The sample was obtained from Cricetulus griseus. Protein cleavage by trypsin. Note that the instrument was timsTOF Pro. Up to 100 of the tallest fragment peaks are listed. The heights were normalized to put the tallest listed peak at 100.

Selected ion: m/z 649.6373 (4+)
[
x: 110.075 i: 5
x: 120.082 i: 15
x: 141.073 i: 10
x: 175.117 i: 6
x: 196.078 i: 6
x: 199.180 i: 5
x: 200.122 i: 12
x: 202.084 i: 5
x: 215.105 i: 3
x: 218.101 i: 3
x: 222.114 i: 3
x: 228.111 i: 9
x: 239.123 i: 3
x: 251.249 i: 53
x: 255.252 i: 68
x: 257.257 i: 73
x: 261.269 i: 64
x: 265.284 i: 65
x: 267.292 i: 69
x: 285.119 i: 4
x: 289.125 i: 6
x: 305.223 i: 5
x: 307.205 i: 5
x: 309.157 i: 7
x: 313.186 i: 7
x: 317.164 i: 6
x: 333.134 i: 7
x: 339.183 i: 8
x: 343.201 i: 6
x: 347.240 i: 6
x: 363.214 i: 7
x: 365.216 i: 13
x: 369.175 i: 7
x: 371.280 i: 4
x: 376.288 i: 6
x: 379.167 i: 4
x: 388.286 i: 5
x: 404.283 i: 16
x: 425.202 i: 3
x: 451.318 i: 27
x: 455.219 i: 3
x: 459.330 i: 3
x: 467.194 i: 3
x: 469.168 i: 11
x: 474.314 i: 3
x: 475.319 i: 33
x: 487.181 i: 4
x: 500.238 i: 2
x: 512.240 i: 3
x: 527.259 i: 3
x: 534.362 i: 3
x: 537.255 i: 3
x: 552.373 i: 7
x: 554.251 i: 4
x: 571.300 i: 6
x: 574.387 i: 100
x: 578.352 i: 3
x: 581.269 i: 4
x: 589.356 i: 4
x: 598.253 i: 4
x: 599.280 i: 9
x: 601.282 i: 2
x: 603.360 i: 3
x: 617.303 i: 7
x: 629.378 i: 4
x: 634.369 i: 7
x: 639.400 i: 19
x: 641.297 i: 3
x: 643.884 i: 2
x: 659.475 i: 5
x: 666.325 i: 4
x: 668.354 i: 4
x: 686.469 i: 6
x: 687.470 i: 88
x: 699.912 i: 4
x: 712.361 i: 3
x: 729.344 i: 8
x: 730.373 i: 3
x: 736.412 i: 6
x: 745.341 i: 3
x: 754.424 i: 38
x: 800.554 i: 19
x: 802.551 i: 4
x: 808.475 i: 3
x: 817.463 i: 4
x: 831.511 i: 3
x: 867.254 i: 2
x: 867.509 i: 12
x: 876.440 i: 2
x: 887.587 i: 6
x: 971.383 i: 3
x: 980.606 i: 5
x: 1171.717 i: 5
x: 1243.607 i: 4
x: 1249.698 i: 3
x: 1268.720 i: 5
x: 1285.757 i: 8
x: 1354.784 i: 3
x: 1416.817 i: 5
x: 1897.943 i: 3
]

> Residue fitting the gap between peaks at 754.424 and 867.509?
That is a gap of 113.085, so it matches leucine or isoleucine (L/I) (residue mass 113.084).

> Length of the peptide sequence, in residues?
The peptide has 20 residues.

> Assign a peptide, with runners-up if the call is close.
- (+304.21)-VAVLISGTGSNLQALIDSTK(+304.21), probability 0.99

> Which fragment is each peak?
LQA internal 313.186, a1 376.288, b1 404.283, y1 451.318, b2 475.319, y2-18 534.362, y2 552.373, b3 574.387, y3 639.400, a4 659.475, b4 687.470, y4-18 736.412, y4 754.424, b5 800.554, y13-18(2+) 817.463, y5 867.509, b6 887.587

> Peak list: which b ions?
b1, b2, b3, b4, b5 and b6.

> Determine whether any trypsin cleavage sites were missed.
No missed sites.

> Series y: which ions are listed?
y1, y2, y3, y4 and y5.